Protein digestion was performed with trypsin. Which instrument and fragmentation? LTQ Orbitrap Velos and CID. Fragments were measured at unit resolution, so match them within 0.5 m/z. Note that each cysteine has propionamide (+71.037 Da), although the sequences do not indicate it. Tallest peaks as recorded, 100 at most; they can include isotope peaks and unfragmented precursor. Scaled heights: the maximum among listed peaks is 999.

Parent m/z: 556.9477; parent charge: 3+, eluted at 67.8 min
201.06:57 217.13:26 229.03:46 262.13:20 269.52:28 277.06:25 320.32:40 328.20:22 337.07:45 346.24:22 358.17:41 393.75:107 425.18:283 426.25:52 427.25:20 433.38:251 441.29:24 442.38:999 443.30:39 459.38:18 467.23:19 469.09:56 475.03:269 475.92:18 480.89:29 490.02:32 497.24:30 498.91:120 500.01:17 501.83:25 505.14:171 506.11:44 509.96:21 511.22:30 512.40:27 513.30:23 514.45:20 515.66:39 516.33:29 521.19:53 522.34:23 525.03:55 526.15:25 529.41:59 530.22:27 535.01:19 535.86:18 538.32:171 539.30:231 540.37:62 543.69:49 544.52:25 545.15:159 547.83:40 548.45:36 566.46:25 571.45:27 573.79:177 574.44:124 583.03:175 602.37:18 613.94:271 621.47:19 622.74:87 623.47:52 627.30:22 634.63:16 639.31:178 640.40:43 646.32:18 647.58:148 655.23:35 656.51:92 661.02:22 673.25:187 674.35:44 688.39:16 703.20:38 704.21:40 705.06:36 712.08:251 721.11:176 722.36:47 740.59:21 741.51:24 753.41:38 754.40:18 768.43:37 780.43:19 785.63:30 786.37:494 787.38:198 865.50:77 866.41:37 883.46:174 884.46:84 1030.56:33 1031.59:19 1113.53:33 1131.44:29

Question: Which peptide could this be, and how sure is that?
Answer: DIEM(+15.99)PALPFTIYSR - firm, 99%

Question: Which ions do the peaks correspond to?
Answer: {"262.13": "y2", "425.18": "y3", "538.32": "y4", "639.31": "y5", "498.91": "y8++", "583.03": "y10++", "656.51": "y11++", "721.11": "y12++", "229.03": "b2", "358.17": "b3", "505.14": "b4", "673.25": "b6", "1030.56": "b9", "1131.44": "b10", "622.74": "b11++", "573.79": "y10-H2O++", "655.23": "b6-H2O", "1113.53": "b10-H2O", "613.94": "b11-H2O++", "201.06": "a2", "393.75": "b7++ or y6++", "433.38": "b8-H2O++ or y7-H2O++", "442.38": "y7++ or b8++", "786.37": "y6 or b7", "883.46": "y7 or b8", "426.25": "y3 isotope", "506.11": "b4 isotope", "640.40": "y5 isotope", "674.35": "b6 isotope", "1031.59": "b9 isotope"}